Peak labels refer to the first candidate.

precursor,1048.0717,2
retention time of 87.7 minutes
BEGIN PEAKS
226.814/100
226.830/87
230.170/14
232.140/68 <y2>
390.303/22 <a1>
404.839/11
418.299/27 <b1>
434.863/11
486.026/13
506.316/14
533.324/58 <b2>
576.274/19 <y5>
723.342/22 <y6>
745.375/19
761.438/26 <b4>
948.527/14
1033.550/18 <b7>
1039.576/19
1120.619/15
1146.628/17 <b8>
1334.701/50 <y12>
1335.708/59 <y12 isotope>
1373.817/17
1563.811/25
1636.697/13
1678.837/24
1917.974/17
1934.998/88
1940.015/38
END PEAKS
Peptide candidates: {"(+304.21)-LDIDSQGLLLFTQDGR": 0.99}
Modified residues: a TMTpro tag on the N-terminus
Precursor mass error: +0.3 ppm
Matched intensity: 42%
Organism: Bdellovibrio bacteriovorus
Order taken from the database: I3-D4, S5-G7, T12-D14, G15-R16

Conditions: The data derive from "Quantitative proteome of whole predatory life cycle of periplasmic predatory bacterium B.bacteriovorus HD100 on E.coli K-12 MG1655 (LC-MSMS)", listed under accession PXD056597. The sample was sourced from Bdellovibrio bacteriovorus HD100. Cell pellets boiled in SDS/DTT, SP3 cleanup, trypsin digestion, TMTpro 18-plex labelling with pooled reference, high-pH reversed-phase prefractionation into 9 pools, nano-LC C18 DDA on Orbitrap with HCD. The digest was prepared with trypsin. Source instrument: Orbitrap Fusion Lumos.